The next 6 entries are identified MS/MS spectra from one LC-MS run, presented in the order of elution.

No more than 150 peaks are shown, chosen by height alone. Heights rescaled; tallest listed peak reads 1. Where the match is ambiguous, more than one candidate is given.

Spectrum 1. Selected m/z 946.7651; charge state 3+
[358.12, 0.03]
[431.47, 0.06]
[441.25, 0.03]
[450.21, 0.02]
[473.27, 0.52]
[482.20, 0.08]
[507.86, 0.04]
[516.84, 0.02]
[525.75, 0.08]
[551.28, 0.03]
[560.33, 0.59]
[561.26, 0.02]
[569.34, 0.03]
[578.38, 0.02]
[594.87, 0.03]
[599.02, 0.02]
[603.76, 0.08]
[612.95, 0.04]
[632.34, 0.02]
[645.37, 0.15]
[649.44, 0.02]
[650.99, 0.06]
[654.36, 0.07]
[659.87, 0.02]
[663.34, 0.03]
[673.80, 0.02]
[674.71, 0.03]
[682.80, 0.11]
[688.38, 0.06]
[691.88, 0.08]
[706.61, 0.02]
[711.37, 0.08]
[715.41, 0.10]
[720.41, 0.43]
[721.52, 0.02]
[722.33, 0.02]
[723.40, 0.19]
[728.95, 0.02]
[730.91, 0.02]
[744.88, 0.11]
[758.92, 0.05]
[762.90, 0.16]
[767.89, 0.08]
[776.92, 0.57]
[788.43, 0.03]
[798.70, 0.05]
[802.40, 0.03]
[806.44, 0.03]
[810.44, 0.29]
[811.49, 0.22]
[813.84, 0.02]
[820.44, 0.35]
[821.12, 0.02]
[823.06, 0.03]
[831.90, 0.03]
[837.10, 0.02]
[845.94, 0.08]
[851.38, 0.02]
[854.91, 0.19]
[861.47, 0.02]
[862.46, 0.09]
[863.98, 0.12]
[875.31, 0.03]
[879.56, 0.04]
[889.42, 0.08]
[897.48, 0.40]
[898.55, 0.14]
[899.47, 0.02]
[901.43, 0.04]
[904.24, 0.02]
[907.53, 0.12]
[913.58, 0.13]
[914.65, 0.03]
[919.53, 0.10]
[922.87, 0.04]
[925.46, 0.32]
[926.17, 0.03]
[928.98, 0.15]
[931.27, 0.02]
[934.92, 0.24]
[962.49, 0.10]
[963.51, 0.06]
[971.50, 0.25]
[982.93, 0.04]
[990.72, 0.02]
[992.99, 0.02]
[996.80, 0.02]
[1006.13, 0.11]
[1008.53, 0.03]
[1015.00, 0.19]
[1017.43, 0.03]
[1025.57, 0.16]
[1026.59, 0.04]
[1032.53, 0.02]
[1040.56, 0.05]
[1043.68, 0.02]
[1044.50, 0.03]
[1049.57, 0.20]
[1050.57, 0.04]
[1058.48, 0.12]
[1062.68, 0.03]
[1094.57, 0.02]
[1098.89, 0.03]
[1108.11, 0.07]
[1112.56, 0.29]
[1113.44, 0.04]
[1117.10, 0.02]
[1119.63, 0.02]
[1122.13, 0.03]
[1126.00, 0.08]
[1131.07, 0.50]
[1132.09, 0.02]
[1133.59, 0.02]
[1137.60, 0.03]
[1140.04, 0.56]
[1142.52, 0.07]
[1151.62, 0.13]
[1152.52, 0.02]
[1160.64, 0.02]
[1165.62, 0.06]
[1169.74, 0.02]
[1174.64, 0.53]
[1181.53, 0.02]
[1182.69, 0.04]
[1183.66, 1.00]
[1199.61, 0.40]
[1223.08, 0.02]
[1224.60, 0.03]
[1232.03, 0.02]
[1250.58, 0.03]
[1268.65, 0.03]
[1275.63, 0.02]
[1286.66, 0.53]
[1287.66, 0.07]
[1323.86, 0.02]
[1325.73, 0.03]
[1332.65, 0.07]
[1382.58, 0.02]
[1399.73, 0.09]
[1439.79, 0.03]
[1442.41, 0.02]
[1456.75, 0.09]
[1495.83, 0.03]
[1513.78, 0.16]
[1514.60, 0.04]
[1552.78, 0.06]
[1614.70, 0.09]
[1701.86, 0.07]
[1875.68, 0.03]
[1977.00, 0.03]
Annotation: y4 (473.27) | y5 (560.33) | y5 iso1 (561.26) | b8++ (569.34) | b3 (578.38) | b10++ (663.34) | b12-H2O++ (711.37) | b4 (715.41) | b12++ (720.41) | y6 (723.40) | y14++ (728.95) | b13-H2O++ (767.89) | b13++ (776.92) | y7 (810.44) | b14++ (820.44) | b15-H2O++ (854.91) | b5 (862.46) | b15++ (863.98) | y8-H2O (879.56) | y8 (897.48) | y8 iso1 (898.55) | b16++ (907.53) | b17-H2O++ (962.49) | b17++ (971.50) | b18-H2O++ (1006.13) | y9-NH3 (1008.53) | b18++ (1015.00) | y9 (1025.57) | y9 iso1 (1026.59) | b7-H2O (1032.53) | b19-H2O++ (1049.57) | b19++ (1058.48) | y21++ (1062.68) | y10 (1112.56) | y10 iso1 (1113.44) | b8-H2O (1119.63) | y22++ (1131.07) | b8 (1137.60) | b20++ (1140.04) | b21-H2O++ (1174.64) | b21++ (1183.66) | y11 (1199.61) | b9 (1224.60) | y12-H2O (1268.65) | b23++ (1275.63) | y12 (1286.66) | y12 iso1 (1287.66) | b10 (1325.73) | b24++ (1332.65) | y13 (1399.73) | b12 (1439.79) | y14 (1456.75) | y15 (1513.78) | y15 iso1 (1514.60) | b13 (1552.78) | y16 (1614.70) | y17 (1701.86) | y20 (1977.00)
Proposed sequence: [+229.1629]-SNM[+15.9949]HFTSSSTGGLSSSQSSYSPSNR
Confidence in the match: 99%
Modified residues: a TMT 6/10/11-plex tag on the N-terminus and oxidation on M3 | Elemental formula: C112[13C]4H181N34[15N]O46S | Calculated monoisotopic mass: 2837.2725 Da | Share of listed intensity explained: 69% | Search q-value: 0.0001 | Precursor neutral mass: 2837.273 Da

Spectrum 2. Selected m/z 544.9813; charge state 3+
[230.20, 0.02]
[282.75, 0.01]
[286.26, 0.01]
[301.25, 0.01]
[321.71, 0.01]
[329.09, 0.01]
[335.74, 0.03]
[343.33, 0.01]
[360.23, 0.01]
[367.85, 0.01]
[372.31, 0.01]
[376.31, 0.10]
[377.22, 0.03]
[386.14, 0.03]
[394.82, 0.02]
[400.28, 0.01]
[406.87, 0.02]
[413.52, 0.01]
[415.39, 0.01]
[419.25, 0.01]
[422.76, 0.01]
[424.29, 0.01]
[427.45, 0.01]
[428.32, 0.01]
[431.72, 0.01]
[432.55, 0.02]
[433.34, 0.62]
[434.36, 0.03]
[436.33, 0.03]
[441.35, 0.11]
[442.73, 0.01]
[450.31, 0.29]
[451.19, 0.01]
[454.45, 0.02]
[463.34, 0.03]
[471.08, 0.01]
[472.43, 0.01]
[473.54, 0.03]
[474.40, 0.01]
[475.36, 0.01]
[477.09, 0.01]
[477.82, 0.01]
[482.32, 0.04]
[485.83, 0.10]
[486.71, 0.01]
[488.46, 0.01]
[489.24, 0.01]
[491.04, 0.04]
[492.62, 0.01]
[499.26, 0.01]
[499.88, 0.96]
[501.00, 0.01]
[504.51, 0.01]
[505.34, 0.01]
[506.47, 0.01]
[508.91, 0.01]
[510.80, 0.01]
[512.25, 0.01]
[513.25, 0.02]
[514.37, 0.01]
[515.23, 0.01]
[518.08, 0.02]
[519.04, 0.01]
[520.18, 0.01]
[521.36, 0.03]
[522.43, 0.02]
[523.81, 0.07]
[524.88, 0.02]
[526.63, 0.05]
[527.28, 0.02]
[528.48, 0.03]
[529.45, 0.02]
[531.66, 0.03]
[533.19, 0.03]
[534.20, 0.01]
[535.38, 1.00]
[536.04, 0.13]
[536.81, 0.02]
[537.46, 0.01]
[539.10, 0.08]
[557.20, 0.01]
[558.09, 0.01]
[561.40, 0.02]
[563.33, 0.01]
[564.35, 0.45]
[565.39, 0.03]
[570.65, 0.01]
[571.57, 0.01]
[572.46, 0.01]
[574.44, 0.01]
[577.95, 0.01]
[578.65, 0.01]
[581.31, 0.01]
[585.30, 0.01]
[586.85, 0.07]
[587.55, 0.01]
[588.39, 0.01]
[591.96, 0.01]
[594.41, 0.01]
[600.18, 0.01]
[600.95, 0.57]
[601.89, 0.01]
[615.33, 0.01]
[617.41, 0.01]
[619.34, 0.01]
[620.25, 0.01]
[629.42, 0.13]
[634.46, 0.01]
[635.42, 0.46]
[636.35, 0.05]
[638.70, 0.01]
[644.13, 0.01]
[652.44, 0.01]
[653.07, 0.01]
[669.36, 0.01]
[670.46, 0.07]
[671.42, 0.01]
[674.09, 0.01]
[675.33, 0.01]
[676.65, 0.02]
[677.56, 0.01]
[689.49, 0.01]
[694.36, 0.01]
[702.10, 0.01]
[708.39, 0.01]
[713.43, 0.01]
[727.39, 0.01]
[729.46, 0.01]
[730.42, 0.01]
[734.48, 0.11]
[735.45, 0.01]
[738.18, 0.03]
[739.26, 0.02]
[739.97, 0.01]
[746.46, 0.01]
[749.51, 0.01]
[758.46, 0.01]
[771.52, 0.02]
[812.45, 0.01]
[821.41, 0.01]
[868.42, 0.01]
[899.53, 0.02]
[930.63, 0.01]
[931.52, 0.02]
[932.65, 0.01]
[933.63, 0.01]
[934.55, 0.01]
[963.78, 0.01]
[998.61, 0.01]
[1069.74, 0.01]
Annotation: b4++ (335.74) | y1 (376.31) | y2 (433.34) | y2 iso1 (434.36) | b6-H2O++ (441.35) | b6++ (450.31) | y7++ (482.32) | b7++ (499.88) | b8++ (535.38) | y3 (564.35) | y3 iso1 (565.39) | b9++ (600.95) | b10++ (629.42) | y4 (635.42) | y4 iso1 (636.35) | b4 (670.46) | b4 iso1 (671.42) | y5 (734.48) | y5 iso1 (735.45) | b5 (771.52)
Proposed sequence: [+229.1629]-GHFVTQVAMGK[+229.1629]
Confidence in the match: 99%
Modified residues: a TMT 6/10/11-plex tag on the N-terminus and a TMT 6/10/11-plex tag on K11 | Elemental formula: C68[13C]8H123N17[15N]2O18S | Calculated monoisotopic mass: 1631.9223 Da | Share of listed intensity explained: 73% | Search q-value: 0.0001 | Precursor neutral mass: 1631.922 Da

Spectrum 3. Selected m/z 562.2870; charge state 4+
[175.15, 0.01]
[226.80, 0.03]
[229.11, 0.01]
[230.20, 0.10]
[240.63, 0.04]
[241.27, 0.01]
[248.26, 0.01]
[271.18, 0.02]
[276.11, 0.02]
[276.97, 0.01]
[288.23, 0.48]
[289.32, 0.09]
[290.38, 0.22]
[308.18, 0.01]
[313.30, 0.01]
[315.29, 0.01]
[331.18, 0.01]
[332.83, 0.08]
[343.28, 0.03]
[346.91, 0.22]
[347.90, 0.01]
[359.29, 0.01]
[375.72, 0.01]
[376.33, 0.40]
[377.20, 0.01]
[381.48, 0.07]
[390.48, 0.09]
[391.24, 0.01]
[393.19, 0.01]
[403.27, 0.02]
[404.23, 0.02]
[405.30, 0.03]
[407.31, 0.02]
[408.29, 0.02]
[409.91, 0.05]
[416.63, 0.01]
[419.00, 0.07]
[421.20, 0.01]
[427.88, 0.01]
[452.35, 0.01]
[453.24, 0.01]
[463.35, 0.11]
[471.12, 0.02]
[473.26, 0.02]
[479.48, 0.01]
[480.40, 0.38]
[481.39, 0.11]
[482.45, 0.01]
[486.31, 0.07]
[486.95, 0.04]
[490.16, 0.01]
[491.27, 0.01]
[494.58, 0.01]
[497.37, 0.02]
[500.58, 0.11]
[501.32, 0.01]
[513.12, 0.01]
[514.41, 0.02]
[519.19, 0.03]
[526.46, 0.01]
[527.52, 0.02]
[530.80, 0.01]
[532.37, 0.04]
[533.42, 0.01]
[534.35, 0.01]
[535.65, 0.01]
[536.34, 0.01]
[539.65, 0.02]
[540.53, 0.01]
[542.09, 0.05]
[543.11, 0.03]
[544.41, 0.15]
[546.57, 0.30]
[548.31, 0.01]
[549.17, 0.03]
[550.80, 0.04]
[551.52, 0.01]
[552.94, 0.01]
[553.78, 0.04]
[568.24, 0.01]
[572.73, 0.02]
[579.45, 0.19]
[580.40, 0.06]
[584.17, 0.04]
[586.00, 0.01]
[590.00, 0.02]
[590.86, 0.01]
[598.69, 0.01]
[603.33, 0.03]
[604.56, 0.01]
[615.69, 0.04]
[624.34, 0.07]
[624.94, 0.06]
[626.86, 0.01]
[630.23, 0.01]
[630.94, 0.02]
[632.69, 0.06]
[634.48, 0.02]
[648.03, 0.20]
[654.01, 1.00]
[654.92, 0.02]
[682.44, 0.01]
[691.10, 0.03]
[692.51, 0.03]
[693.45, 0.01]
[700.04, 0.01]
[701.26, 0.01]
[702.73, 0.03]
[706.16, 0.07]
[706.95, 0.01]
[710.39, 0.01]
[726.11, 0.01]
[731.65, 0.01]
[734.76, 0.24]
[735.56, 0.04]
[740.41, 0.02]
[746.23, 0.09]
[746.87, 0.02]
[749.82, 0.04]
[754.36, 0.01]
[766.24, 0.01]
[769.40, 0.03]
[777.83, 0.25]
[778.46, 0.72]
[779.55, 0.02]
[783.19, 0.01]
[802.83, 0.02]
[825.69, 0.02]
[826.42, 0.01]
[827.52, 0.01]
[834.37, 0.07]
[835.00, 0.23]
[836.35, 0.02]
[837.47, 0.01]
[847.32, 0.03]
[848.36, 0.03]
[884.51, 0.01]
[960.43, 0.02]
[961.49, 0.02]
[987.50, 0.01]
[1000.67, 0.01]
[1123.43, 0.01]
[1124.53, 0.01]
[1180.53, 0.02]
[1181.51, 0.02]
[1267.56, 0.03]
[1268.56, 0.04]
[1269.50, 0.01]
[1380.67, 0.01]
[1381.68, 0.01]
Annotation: y2 (288.23) | b3++ (290.38) | b1 (343.28) | b4++ (346.91) | b5++ (390.48) | b6++ (419.00) | b2-NH3 (463.35) | b2 (480.40) | b2 iso1 (481.39) | b7++ (500.58) | y4 (532.37) | y4 iso1 (533.42) | b3 (579.45) | b3 iso1 (580.40) | y5 (603.33) | y10++ (624.34) | b15-H2O+++ (648.03) | b15+++ (654.01) | b4 (692.51) | b4 iso1 (693.45) | y11++ (706.16) | y12++ (734.76) | y6 (740.41) | y13++ (777.83) | y14++ (834.37)
Proposed sequence: [+229.1629]-IHVLSGYLM[+15.9949]C[+57.0215]SHAEDLR
Confidence in the match: 99%
Modified residues: a TMT 6/10/11-plex tag on the N-terminus, oxidation on M9 and carbamidomethylation on C10 | Elemental formula: C94[13C]4H157N26[15N]O29S2 | Calculated monoisotopic mass: 2245.1186 Da | Share of listed intensity explained: 49% | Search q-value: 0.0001 | Precursor neutral mass: 2245.119 Da

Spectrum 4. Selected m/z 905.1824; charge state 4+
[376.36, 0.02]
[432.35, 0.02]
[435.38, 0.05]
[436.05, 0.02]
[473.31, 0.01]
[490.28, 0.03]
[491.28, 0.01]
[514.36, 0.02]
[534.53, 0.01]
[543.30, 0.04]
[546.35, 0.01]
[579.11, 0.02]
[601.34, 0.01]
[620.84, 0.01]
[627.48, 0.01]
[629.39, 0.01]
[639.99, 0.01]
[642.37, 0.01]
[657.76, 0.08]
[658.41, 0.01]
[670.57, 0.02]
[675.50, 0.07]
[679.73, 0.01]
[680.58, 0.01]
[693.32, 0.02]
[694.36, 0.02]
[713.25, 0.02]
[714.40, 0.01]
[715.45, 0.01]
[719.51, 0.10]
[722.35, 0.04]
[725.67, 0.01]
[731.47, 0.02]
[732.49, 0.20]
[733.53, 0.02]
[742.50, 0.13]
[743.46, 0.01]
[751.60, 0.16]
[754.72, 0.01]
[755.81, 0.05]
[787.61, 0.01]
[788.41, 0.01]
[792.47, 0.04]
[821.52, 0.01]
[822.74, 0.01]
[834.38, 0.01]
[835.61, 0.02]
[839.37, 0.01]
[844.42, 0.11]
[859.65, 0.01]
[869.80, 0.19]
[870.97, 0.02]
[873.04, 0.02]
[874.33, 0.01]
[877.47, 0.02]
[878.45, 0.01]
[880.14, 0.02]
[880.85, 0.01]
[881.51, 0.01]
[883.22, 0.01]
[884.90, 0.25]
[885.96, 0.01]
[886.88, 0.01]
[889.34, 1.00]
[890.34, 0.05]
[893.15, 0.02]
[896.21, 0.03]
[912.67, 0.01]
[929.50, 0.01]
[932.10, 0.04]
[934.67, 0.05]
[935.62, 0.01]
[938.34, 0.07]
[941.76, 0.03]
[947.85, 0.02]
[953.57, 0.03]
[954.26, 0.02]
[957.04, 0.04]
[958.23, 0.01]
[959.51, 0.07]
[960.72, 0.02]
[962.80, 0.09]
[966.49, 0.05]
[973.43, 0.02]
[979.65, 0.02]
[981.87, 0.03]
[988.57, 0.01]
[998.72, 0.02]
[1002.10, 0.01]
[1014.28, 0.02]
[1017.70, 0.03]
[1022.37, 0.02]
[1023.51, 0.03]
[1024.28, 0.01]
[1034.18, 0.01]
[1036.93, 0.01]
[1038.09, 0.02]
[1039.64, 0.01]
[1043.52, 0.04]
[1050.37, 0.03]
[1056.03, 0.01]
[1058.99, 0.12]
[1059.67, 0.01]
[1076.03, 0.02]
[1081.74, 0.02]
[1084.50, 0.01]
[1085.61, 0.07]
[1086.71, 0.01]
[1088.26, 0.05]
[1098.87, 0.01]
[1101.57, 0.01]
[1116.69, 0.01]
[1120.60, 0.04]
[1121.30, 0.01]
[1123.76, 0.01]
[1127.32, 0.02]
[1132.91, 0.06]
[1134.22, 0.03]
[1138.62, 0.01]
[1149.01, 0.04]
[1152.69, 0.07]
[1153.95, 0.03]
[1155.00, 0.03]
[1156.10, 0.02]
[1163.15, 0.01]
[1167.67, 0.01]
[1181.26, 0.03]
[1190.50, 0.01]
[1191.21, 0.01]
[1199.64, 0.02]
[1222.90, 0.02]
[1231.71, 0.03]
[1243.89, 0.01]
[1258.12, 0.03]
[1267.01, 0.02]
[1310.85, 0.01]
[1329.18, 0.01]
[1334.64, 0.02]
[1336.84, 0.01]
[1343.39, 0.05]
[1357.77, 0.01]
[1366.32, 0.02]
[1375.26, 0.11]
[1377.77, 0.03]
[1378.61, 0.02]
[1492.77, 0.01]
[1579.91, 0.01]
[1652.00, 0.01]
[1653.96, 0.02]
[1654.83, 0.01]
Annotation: y6++ (435.38) | y2 (490.28) | y2 iso1 (491.28) | y8++ (543.30) | y4 (675.50) | y5 (732.49) | y5 iso1 (733.53) | b5 (742.50) | b5 iso1 (743.46) | b11++ (751.60) | b6 (889.34) | b6 iso1 (890.34) | b24+++ (962.80) | y7 (998.72) | b16++ (1023.51) | y18++ (1058.99) | y8 (1085.61) | y8 iso1 (1086.71) | b17++ (1088.26) | b18++ (1152.69) | b20++ (1231.71) | b23++ (1375.26)
Proposed sequence: [+229.1629]-GNILDM[+15.9949]VLREDGEDENEEGTASEHGGQNK[+229.1629]
Confidence in the match: 99%
Modified residues: a TMT 6/10/11-plex tag on the N-terminus, oxidation on M6 and a TMT 6/10/11-plex tag on K29 | Elemental formula: C141[13C]8H239N41[15N]2O59S | Calculated monoisotopic mass: 3616.6953 Da | Share of listed intensity explained: 43% | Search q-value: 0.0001 | Precursor neutral mass: 3616.700 Da

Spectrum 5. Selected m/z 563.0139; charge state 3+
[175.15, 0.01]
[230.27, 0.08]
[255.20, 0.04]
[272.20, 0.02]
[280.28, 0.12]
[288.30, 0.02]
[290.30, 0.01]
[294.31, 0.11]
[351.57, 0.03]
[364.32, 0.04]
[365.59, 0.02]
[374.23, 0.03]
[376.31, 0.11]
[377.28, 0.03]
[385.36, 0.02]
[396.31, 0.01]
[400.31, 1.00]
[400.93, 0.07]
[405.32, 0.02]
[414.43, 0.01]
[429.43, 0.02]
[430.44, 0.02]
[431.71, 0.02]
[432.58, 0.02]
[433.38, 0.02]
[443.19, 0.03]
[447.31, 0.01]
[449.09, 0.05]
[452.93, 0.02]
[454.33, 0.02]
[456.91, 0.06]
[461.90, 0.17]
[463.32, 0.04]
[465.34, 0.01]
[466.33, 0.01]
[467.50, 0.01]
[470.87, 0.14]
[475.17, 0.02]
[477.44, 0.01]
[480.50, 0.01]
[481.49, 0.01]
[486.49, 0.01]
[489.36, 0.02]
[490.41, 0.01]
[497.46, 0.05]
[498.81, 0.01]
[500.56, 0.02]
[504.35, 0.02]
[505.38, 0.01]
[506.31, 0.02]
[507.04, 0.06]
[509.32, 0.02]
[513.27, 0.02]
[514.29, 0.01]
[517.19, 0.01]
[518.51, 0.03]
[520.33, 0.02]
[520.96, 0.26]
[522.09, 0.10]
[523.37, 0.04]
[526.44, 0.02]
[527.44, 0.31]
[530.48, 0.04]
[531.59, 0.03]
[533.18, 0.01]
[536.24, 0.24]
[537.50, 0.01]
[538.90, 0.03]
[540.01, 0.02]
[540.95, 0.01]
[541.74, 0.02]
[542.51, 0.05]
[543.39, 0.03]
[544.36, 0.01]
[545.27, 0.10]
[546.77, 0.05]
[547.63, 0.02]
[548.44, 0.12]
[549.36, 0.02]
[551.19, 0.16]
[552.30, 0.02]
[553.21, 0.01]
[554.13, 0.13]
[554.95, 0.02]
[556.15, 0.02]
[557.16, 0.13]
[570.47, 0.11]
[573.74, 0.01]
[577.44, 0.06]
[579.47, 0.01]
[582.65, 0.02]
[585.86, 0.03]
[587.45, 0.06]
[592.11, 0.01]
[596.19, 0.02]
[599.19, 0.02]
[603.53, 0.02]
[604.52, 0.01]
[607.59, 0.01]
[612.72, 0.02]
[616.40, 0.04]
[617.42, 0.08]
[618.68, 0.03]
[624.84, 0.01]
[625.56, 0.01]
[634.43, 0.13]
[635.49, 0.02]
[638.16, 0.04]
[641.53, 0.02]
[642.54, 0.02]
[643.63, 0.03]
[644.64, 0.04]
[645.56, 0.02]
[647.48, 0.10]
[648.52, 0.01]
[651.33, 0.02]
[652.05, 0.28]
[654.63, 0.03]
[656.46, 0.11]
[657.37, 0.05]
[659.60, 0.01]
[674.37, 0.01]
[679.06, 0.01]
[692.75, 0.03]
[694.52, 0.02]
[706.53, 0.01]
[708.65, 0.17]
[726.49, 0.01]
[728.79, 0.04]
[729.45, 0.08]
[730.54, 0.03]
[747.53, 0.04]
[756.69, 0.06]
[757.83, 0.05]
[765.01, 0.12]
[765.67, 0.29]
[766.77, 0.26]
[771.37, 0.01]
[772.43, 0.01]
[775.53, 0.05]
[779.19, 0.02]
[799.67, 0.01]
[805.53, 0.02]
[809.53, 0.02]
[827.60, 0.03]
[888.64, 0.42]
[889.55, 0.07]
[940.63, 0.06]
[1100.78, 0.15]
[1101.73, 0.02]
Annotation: y2 (272.20) | b1++ (294.31) | y3 (385.36) | b3++ (400.31) | b5++ (520.96) | y4 (548.44) | y4 iso1 (549.36) | y9++ (551.19) | prec-H2O+++ (557.16) | b6++ (570.47) | b1 (587.45) | y5 (647.48) | y5 iso1 (648.52) | b7++ (652.05) | a2 (656.46) | b8++ (708.65) | y6 (775.53) | y7 (888.64) | y7 iso1 (889.55) | y9 (1100.78) | y9 iso1 (1101.73)
Proposed sequence: [+229.1629]-K[+229.1629]PDLQVYLPR
Confidence in the match: 99%
Modified residues: a TMT 6/10/11-plex tag on the N-terminus and a TMT 6/10/11-plex tag on K1 | Elemental formula: C73[13C]8H133N17[15N]2O19 | Calculated monoisotopic mass: 1686.0234 Da | Share of listed intensity explained: 40% | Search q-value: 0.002 | Precursor neutral mass: 1686.020 Da

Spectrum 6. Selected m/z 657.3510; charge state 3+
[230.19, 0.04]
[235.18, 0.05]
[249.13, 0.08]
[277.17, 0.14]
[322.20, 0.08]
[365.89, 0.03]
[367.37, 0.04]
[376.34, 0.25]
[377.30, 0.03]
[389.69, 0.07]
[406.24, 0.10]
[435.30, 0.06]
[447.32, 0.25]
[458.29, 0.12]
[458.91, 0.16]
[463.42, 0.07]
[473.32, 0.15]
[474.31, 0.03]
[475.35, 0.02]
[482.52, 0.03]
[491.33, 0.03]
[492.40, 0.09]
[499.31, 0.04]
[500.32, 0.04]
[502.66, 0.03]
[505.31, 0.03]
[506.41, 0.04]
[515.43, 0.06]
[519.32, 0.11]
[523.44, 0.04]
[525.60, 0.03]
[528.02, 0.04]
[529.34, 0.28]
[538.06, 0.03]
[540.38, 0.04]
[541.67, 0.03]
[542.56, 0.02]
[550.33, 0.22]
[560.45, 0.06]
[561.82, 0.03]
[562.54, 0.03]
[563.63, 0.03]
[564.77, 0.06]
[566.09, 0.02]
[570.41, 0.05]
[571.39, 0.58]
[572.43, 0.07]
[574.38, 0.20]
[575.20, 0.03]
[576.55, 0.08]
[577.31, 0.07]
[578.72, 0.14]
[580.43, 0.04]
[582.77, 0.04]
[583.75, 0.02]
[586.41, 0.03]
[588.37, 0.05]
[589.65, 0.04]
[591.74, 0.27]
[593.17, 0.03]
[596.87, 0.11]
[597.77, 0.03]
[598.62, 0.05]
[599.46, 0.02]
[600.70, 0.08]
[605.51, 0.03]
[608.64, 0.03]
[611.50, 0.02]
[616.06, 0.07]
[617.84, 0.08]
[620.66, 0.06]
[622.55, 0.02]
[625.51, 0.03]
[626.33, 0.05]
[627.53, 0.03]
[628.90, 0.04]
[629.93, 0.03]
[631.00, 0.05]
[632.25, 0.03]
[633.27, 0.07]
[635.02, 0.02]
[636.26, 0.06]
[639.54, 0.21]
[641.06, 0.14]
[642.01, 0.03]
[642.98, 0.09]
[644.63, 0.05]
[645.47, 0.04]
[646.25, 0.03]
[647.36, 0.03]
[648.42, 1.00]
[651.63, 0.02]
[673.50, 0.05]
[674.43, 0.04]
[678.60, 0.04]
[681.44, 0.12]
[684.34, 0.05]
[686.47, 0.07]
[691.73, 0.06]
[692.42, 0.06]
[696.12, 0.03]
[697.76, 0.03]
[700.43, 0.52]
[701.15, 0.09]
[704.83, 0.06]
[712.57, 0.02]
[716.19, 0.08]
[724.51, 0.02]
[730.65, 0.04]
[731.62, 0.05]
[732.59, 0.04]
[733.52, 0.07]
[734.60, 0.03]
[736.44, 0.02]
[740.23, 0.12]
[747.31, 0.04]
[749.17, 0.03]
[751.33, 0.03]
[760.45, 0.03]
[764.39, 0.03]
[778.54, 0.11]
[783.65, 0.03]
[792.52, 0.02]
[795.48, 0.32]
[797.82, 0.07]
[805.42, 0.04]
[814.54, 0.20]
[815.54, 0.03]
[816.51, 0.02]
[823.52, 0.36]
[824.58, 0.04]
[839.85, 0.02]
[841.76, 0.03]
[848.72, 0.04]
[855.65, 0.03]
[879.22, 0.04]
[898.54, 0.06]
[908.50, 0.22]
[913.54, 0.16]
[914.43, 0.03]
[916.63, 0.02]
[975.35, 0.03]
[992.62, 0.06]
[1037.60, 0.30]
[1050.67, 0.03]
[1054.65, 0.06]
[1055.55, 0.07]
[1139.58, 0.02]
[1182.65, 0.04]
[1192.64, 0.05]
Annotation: b2 (492.40) | b7++ (529.34) | y5 (571.39) | y5 iso1 (572.43) | y10++ (574.38) | b8++ (578.72) | b9++ (642.98) | y6 (686.47) | b4 (692.42) | b10++ (700.43) | y13++ or b11-H2O++ (740.23) | a5 (795.48) | y7 (814.54) | y7 iso1 (815.54) | b5 (823.52) | b5 iso1 (824.58) | y8 (913.54) | y8 iso1 (914.43) | y9 (1050.67)
Proposed sequence: [+229.1629]-FDLSMPHVQDPSLVR
Confidence in the match: 99%
Modified residues: a TMT 6/10/11-plex tag on the N-terminus | Elemental formula: C85[13C]4H141N22[15N]O25S | Calculated monoisotopic mass: 1969.0294 Da | Share of listed intensity explained: 28% | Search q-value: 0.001 | Precursor neutral mass: 1969.031 Da

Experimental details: Taxonomy: Homo sapiens. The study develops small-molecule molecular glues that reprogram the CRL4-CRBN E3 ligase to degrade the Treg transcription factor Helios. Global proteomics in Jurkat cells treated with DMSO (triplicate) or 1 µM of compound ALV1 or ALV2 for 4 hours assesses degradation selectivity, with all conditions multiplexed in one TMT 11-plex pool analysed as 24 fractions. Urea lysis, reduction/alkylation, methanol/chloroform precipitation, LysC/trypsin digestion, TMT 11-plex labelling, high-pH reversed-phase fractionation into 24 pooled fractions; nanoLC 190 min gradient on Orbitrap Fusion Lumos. Proteins were cut into peptides with trypsin. Which instrument and fragmentation? Orbitrap Fusion Lumos and CID. The fragment scans are low resolution (about ±0.5 m/z).